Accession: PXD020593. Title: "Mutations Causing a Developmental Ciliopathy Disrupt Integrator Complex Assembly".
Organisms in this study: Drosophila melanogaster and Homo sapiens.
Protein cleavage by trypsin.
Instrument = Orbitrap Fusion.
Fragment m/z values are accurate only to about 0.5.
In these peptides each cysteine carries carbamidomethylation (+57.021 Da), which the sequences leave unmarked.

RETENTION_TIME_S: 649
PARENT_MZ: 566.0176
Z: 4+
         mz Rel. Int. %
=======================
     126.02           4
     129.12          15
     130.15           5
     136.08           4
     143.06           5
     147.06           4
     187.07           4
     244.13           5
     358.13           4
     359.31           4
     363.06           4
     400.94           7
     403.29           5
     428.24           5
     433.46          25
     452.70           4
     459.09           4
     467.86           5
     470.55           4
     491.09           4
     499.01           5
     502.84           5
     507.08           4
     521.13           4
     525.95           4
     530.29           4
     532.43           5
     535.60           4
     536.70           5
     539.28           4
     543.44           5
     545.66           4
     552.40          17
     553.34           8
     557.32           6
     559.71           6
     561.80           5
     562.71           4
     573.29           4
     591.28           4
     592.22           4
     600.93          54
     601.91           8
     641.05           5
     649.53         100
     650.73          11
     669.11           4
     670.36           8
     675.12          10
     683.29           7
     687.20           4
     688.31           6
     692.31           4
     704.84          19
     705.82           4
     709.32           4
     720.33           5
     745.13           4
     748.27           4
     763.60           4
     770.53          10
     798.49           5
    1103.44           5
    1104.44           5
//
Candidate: GGNSSASSGMQPPPAHQHASLSR
Est. probability: 90%
Alternative assignments: none in contention
Molecular formula: C91H145N33O33S
Matched intensity: 47%
Backbone bonds with an ion: 6 of 22
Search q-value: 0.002
From protein: Kismet, isoform C (kis, B7Z002)
Measured neutral mass: 2260.041 Da
Order not shown by the fragments: G1-S5, A6-Q11, P14-H16, H18-R23
Assigned peaks:
* 670.36 = y6
* 798.49 = y7 +Q
* 552.40 = y10²⁺ +PAH
* 600.93 = y11²⁺ +P
* 649.53 = y12²⁺ +P
* 433.46 = y12³⁺
* 403.29 = b5
* 244.13 = y2-H2O
* 688.31 = b9-NH3
* 704.84 = y13-NH3²⁺ or y13-H2O²⁺